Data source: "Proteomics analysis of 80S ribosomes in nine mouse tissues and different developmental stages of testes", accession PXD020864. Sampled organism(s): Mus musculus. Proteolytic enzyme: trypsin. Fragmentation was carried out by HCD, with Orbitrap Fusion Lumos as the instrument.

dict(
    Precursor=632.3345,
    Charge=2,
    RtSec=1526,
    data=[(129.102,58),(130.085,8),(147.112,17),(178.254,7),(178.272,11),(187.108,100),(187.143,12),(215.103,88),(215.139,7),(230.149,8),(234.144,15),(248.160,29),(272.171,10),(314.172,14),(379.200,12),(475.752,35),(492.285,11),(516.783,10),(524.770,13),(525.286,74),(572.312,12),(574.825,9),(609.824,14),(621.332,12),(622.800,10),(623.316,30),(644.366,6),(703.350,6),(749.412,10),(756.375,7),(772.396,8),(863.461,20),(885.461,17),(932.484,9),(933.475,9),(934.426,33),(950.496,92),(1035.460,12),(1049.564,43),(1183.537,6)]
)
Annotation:
- y1+ +K, 147.112
- y2+ +T, 248.160
- y3+ +M, 379.200
- y4+ +L, 492.285
- y5+ +E, 621.332
- y7+ +NK, 863.461
- y8+ +S, 950.496
- y8++, 475.752
- y9+ +V, 1049.564
- y9++, 525.286
- y10++ +V, 574.825
- b2+ +DV, 215.103
- b3+ +V, 314.172
- b8+, 885.461
- y1-H2O+, 129.102
- y1-NH3+, 130.085
- y2-H2O+, 230.149
- y8-H2O+, 932.484
- y8-NH3+, 933.475
- a2+, 187.108
Likeliest peptide: DVVSNKELMTK
Match confidence: 99%
Also possible: -
Modified residues: none
Formula: C53H94N14O19S
Precursor mass error: +0.3 ppm
Share of listed intensity explained: 74%
Backbone bonds with an ion: 9 of 10
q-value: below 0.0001
Observed mass: 1262.654 Da
Order not fixed by the main ion series: N5-K6